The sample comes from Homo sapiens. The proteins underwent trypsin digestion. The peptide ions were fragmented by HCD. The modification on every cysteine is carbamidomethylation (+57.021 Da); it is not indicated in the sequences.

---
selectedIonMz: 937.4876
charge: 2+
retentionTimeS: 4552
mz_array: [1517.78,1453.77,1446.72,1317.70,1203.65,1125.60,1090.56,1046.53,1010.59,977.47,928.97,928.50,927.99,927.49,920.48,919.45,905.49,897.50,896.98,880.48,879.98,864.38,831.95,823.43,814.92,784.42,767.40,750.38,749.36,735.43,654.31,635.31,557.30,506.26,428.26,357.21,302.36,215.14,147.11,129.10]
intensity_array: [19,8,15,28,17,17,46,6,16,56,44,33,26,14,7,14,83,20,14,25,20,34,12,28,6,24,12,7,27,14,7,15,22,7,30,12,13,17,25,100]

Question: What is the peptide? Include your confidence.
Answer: DLKAENLLLDNNM[Oxidation]NIK
Chance of being right: 99%

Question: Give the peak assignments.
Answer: 129.10 is y1-H2O; 147.11 is y1; 357.21 is b3; 428.26 is b4; 557.30 is b5; 635.31 is y5; 654.31 is b6-NH3; 749.36 is y6; 750.38 is y13-H2O^2; 767.40 is b7-NH3; 784.42 is b7; 814.92 is y14-NH3^2; 823.43 is y14^2; 864.38 is y7; 879.98 is y15^2; 880.48 is b8-NH3; 897.50 is b8; 905.49 is precursor-CH4SO^2; 928.50 is precursor-H2O^2; 928.97 is precursor-NH3^2; 977.47 is y8; 1010.59 is b9; 1090.56 is y9; 1125.60 is b10; 1203.65 is y10; 1317.70 is y11; 1446.72 is y12; 1453.77 is y13-CH4SO; 1517.78 is y13

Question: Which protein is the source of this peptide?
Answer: Serine/threonine-protein kinase SIK2 (SIK2, Q9H0K1), residues 142 to 157.

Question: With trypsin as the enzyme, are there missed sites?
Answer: Yes, 1; the enzyme did not cut after K3.